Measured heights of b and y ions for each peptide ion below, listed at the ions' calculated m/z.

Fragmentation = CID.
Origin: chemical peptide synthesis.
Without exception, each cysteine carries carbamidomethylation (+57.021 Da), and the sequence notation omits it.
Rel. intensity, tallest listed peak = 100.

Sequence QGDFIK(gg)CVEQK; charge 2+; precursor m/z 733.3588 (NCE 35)
275.171 22 y2
301.114 4 b3
404.214 26 y3
448.183 2 b4
453.229 3 y6++
503.282 15 y4
509.771 20 y7++
561.267 8 b5
583.305 34 y8++
640.819 10 y9++
660.306 2 b10++
663.313 95 y5
669.330 14 y10++
803.405 12 b6
905.451 100 y6
963.435 1 b7
1018.535 11 y7
1062.504 6 b8
1165.603 9 y8
1191.546 8 b9
1319.605 5 b10

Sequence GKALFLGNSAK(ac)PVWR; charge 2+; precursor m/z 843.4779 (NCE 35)
344.213 2 b7++
361.198 6 y2
370.245 5 b4
443.251 1 y7++
444.751 3 b9++
460.267 4 y3
500.272 2 y8++
517.313 10 b5
557.319 100 y4
585.325 2 y10++
613.848 2 b12++
630.397 26 b6
658.859 3 y11++
687.419 10 b7
715.401 2 y12++
727.425 20 y5
750.920 1 y13++
756.422 2 b14++
798.462 21 y6
801.462 7 b8
814.967 7 y14++
885.494 20 y7
888.494 8 b9
959.531 10 b10
999.537 22 y8
1056.558 81 y9
1129.636 78 b11
1169.643 44 y10
1226.689 1 b12
1316.711 23 y11
1325.758 8 b13
1429.795 8 y12
1500.832 3 y13
1511.837 9 b14

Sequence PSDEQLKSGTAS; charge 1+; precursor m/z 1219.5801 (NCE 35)
429.162 4 b4
550.283 14 y6
557.220 7 b5
663.367 7 y7
670.304 34 b6
791.426 2 y8
798.399 41 b7
885.431 21 b8
920.468 18 y9
942.453 15 b9
1035.495 8 y10
1043.500 39 b10
1114.537 100 b11
1122.527 5 y11

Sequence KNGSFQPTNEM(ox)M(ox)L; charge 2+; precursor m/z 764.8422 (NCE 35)
279.137 3 y2
426.173 5 y3
534.267 8 b5
555.215 2 y4
662.326 83 b6
669.258 6 y5
699.295 34 b12++
860.426 7 b8
867.359 100 y7
974.469 7 b9
995.417 8 y8
1103.512 7 b10
1142.486 2 y9
1229.518 1 y10
1250.547 6 b11
1286.539 2 y11